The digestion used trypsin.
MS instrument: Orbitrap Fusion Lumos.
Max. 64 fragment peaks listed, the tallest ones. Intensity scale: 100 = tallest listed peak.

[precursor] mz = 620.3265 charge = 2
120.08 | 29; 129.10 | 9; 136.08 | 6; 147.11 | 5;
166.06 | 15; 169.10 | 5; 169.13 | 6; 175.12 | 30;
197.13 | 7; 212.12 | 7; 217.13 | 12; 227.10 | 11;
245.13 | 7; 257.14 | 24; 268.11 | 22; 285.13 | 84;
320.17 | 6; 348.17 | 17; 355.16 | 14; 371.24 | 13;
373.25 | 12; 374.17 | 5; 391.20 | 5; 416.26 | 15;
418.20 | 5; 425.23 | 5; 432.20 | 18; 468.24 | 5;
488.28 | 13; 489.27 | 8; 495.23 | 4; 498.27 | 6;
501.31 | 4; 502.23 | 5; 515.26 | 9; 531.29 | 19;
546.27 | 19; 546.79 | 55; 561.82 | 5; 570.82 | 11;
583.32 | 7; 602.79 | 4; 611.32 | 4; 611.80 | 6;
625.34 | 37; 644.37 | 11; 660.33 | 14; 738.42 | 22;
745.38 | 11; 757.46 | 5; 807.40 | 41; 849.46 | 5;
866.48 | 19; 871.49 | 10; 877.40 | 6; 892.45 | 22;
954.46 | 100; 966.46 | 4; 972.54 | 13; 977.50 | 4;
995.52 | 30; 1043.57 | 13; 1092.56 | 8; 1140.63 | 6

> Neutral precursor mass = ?
1238.638 Da, found by subtracting 1.00728 from the m/z and multiplying the difference by 2.

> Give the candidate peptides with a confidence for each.
FPEQIHDVVR
Match probability: 0.99

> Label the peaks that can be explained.
mz,ion
120.08,immonium F
175.12,y1
217.13,a2
245.13,b2
355.16,PEQ internal
373.25,y3
374.17,b3
425.23,y7-NH3²⁺
468.24,PEQI internal
488.28,y4
498.27,y8²⁺
502.23,b4
546.79,y9²⁺
611.32,p-H2O²⁺
625.34,y5
738.42,y6
849.46,y7-NH3
866.48,y7
966.46,b8
995.52,y8

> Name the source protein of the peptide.
Neutral cholesterol ester hydrolase 1 (NCEH1, Q6PIU2), residues 155 to 164.